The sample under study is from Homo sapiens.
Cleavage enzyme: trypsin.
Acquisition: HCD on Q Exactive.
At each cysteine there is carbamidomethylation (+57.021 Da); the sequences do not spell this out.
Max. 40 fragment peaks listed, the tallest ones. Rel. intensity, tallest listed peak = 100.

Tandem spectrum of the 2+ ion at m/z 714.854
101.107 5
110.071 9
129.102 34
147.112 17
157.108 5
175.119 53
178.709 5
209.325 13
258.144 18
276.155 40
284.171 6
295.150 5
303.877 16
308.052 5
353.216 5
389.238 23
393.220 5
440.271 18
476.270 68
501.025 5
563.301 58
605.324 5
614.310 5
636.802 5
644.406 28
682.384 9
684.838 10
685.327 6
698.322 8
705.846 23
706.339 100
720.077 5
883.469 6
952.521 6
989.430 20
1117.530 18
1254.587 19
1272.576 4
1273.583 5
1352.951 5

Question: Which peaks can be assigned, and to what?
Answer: 175.119 [y1] | 440.271 [y3] | 883.469 [y7] | 636.802 [y10 2+] | 989.430 [b8] | 1117.530 [b9] | 1254.587 [b10] | 157.108 [y1-H2O] | 295.150 [y2-NH3] | 705.846 [prec-H2O 2+] | 706.339 [prec-NH3 2+] | 258.144 [int EK] | 101.107 [immonium K] | 110.071 [immonium H]

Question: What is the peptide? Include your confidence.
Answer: RMEELNSEKHR, firm

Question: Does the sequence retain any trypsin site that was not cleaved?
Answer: 2 missed: after R1 and K9.

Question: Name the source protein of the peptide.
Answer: Glycogen debranching enzyme (AGL, P35573), residues 377 to 387.

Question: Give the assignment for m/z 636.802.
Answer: Ion: y10 2+. m/z: 636.802. Corresponds to the last 10 residues (MEELNSEKHR), charge 2+.